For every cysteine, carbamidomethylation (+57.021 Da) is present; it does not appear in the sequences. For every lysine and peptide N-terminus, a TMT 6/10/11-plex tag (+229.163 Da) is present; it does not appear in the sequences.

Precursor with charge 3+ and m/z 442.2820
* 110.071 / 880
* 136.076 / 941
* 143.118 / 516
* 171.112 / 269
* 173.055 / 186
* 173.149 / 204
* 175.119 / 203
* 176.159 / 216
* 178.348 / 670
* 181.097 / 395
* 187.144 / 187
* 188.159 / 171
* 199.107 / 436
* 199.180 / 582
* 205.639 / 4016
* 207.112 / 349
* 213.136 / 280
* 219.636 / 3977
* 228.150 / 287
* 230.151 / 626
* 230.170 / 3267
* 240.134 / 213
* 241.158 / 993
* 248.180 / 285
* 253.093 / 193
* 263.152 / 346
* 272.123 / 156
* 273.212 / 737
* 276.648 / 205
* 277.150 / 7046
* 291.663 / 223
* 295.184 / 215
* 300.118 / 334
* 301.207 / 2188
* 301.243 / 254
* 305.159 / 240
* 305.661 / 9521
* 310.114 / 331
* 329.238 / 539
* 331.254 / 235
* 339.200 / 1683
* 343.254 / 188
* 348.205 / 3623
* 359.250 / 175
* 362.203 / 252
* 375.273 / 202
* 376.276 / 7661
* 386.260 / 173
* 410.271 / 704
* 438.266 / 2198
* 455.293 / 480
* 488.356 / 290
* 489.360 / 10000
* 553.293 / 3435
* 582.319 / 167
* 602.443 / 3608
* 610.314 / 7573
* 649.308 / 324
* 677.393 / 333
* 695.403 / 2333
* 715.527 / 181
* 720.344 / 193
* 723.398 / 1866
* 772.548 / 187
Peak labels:
376.276  y1
489.360  y2
602.443  y3
715.527  y4
772.548  y5
301.207  b1
438.266  b2
219.636  b2²⁺
553.293  b3
277.150  b3²⁺
610.314  b4
305.661  b4²⁺
723.398  b5
362.203  b5²⁺
359.250  y1-NH3
273.212  a1
410.271  a2
582.319  a4
695.403  a5
143.118  int(GI-CO)
171.112  int(GI)
173.055  int(DG)
253.093  int(HD)
310.114  int(HDG)
110.071  Imm-H
230.170  tag ion
Peptide matches:
1. AHDGIILK (confidence 0.99)
Modifications: only the fixed ones | Elemental formula: C55[13C]8H107N13[15N]2O15 | Calculated mass: 1323.8280 Da | Error: -2.9 ppm | Bonds covered: 7 of 7 | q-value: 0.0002 | Precursor neutral mass: 1323.824 Da | Order not shown by the fragments: none

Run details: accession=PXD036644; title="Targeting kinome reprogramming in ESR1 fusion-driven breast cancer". The study covers Homo sapiens and Mus musculus. Cleavage enzyme: trypsin. Data were collected with HCD fragmentation on LTQ Orbitrap.